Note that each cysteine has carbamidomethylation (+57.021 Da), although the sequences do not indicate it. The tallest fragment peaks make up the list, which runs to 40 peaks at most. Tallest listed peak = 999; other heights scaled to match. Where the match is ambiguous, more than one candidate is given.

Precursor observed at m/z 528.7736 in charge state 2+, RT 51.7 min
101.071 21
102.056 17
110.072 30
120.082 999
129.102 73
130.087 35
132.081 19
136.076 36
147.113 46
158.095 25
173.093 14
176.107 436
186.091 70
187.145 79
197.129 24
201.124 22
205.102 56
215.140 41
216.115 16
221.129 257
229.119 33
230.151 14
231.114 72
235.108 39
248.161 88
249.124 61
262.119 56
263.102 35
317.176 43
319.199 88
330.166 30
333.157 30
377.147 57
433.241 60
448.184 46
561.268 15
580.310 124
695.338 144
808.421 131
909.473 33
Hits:
1. FTLDFNATK - 0.99
Mods: none
Chemical formula: C49H73N11O15
Calculated mass: 1055.5288 Da
Mass error: +3.7 ppm
Matched intensity: 78%
Backbone bonds with an ion: 8 of 8
Measured neutral mass: 1055.533 Da
Peak identities:
m/z 120.082: immonium F
m/z 129.102: y1-H2O
m/z 130.087: y1-NH3
m/z 147.113: y1
m/z 173.093: int AT
m/z 187.145: int TL-CO
m/z 197.129: int TL-H2O
m/z 201.124: int LD-CO
m/z 215.140: int TL
m/z 221.129: a2
m/z 229.119: int LD
m/z 230.151: y2-H2O
m/z 231.114: b2-H2O
m/z 235.108: int DF-CO
m/z 248.161: y2
m/z 249.124: b2
m/z 262.119: int FN
m/z 263.102: int DF
m/z 319.199: y3
m/z 330.166: int TLD
m/z 333.157: int FNA
m/z 377.147: int DFN
m/z 433.241: y4
m/z 448.184: int DFNA
m/z 580.310: y5
m/z 695.338: y6
m/z 808.421: y7
m/z 909.473: y8

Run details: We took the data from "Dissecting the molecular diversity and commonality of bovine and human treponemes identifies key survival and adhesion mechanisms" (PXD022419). The sample: material: cell pellet. Proteolytic enzyme: trypsin. The instrument in this experiment was Q Exactive.